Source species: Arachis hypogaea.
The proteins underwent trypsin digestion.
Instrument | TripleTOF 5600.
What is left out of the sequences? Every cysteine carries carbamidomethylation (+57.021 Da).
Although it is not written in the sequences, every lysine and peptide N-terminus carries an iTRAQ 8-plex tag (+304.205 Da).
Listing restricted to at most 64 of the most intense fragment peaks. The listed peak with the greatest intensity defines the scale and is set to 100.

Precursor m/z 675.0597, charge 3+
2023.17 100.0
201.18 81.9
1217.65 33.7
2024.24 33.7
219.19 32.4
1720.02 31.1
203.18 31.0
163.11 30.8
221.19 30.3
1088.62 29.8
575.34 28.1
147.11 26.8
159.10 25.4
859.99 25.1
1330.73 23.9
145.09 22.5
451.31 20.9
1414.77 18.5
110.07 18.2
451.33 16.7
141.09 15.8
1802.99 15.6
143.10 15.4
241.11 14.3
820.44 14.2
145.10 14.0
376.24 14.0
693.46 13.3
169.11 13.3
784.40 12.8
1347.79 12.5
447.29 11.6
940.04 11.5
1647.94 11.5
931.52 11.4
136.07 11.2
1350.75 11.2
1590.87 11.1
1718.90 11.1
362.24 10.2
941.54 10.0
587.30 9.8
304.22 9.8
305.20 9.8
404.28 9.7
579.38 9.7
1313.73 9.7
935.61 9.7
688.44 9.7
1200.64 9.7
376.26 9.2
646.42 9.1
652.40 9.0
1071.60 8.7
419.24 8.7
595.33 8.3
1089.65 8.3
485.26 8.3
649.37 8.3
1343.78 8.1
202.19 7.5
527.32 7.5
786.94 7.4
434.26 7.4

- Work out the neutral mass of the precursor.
  2022.157 Da, calculated as (m/z − 1.00728) × 3.

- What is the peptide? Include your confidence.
  AAQLREDEILEK
P(correct): 99%

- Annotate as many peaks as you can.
  - 376.26: b1
- 447.29: b2
- 451.33: y1
- 575.34: b3
- 688.44: b4
- 693.46: y3
- 786.94: b11^2+
- 1071.60: b7-NH3
- 1088.62: b7
- 1200.64: b8-NH3
- 1217.65: b8
- 1313.73: b9-NH3
- 1330.73: b9
- 1647.94: y11

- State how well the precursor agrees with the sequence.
  The calculated value is m/z 675.0596, and the resulting error is +0.1 ppm.